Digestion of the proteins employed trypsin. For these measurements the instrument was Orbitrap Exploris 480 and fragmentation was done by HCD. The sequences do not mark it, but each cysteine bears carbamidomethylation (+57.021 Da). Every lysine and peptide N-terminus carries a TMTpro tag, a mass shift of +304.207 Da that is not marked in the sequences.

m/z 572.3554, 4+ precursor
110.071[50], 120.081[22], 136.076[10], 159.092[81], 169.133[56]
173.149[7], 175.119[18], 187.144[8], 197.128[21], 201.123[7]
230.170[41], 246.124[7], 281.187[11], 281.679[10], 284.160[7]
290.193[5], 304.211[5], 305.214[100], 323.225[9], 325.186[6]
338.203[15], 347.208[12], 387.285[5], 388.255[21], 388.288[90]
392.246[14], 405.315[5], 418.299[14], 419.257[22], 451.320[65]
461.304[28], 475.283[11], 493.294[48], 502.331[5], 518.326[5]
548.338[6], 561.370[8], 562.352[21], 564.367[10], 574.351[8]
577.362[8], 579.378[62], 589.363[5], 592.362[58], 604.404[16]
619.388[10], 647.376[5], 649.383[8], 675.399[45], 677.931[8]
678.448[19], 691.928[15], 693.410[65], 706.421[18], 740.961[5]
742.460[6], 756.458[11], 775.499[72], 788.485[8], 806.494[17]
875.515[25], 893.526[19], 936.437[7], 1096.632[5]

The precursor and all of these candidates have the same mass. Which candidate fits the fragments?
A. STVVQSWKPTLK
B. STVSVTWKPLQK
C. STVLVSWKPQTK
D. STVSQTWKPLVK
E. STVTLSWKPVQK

E, i.e. STVTLSWKPVQK.

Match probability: 99%
Peak assignments:
ion	m/z
y1+	451.320
y2+	579.378
y2++	290.193
y3+	678.448
y4+	775.499
y4++	388.255
y5++	604.404
y7++	740.961
b1+	392.246
b2+	493.294
b3+	592.362
b4+	693.410
b5+	806.494
b6+	893.526
b8++	756.458
y2-H2O+	561.370
y2-NH3+	562.352
y2-NH3++	281.679
b2-H2O+	475.283
b3-H2O+	574.351
b4-H2O+	675.399
b5-H2O+	788.485
b6-H2O+	875.515
a3+	564.367
int PV-CO	169.133
int PV	197.128
int TV	201.123
int PVQ	325.186
int WK	619.388
int SWK	706.421
immonium W	159.092
tag ion	305.214